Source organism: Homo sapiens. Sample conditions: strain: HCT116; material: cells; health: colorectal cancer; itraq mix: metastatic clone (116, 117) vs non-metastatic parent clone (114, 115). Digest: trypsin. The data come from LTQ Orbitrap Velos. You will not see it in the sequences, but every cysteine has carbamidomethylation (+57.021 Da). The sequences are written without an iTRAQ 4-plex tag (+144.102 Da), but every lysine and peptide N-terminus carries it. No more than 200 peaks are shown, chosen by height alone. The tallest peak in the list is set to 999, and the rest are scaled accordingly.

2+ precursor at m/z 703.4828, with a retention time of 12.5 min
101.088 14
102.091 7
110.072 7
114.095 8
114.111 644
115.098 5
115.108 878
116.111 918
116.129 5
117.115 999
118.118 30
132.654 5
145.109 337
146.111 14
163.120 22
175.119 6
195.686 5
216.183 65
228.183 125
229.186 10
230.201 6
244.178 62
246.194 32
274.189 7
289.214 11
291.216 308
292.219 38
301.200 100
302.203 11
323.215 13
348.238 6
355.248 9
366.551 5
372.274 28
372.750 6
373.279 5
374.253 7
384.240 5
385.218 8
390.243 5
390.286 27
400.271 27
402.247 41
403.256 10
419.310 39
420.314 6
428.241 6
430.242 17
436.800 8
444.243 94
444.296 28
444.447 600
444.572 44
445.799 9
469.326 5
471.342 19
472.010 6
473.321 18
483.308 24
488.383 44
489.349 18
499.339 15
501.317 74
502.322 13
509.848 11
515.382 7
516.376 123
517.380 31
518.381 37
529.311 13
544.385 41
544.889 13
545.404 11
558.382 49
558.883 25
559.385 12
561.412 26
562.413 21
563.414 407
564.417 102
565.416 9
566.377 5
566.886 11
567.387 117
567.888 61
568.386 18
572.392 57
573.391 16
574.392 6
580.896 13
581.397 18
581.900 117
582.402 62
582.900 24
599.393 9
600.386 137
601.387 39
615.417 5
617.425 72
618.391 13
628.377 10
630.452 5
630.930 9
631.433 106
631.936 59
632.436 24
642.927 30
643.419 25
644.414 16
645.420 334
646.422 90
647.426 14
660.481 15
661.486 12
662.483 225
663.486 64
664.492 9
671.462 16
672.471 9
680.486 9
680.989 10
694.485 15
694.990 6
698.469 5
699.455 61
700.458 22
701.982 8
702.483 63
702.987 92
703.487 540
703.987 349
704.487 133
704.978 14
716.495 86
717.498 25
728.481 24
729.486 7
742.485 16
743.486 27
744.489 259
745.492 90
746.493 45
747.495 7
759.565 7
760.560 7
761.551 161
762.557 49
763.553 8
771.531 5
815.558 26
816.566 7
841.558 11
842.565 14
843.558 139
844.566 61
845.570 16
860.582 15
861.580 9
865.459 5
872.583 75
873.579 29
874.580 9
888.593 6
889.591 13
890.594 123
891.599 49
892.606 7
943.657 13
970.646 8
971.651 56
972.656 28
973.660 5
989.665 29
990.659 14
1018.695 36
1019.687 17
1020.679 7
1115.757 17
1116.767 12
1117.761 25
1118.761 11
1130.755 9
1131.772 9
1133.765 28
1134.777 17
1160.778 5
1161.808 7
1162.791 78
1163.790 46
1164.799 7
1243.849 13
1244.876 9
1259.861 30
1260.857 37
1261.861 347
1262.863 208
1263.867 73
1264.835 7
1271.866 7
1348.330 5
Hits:
- VKEVVKK | strong, 95%
Chemical formula: C54[13C]12H120N14[15N]4O14; Calculated mass: 1404.9515 Da; Intensity explained: 70%; Bond coverage: 6 of 6; Precursor neutral mass: 1404.951 Da; Residues the ladder does not order: none
Interpreted peaks: 114.11 [reporter ion], 115.11 [reporter ion], 116.11 [reporter ion], 117.12 [reporter ion], 118.12 [reporter ion isotope], 145.11 [tag ion], 146.11 [tag ion isotope], 216.18 [a1], 244.18 [b1], 274.19 [y1-NH3], 291.22 [y1], 292.22 [y1 isotope], 372.27 [internal-VK], 372.75 [b4++], 373.28 [internal-VK isotope], 374.25 [internal-KE-CO], 384.24 [internal-KE-H2O], 402.25 [internal-KE], 436.80 [y5-H2O++], 445.80 [y5++], 471.34 [internal-VVK], 483.31 [internal-KEV-H2O], 488.38 [a2], 501.32 [internal-KEV], 502.32 [internal-KEV isotope], 516.38 [b2], 517.38 [b2 isotope], 545.40 [y2-H2O], 558.38 [b6++], 558.88 [b6++ isotope], 559.39 [b6++ 2nd isotope], 563.41 [y2], 564.42 [y2 isotope], 565.42 [y2 2nd isotope], 581.90 [y6++], 582.40 [y6++ isotope], 582.90 [y6++ 2nd isotope], 600.39 [internal-KEVV], 601.39 [internal-KEVV isotope], 617.43 [a3], 645.42 [b3], 646.42 [b3 isotope], 647.43 [b3 2nd isotope], 662.48 [y3], 663.49 [y3 isotope], 664.49 [y3 2nd isotope], 694.49 [parent-H2O++], 694.99 [parent-H2O++ isotope], 703.49 [parent++], 703.99 [parent++ isotope], 704.49 [parent++ 2nd isotope], 716.50 [a4], 717.50 [a4 isotope], 744.49 [b4], 745.49 [b4 isotope], 746.49 [b4 2nd isotope], 747.50 [b4 3rd isotope], 761.55 [y4], 762.56 [y4 isotope], 763.55 [y4 2nd isotope], 815.56 [a5], 816.57 [a5 isotope], 843.56 [b5], 844.57 [b5 isotope], 845.57 [b5 2nd isotope], 872.58 [y5-H2O], 890.59 [y5], 891.60 [y5 isotope], 892.61 [y5 2nd isotope], 1115.76 [b6], 1116.77 [b6 isotope], 1162.79 [y6], 1163.79 [y6 isotope], 1164.80 [y6 2nd isotope]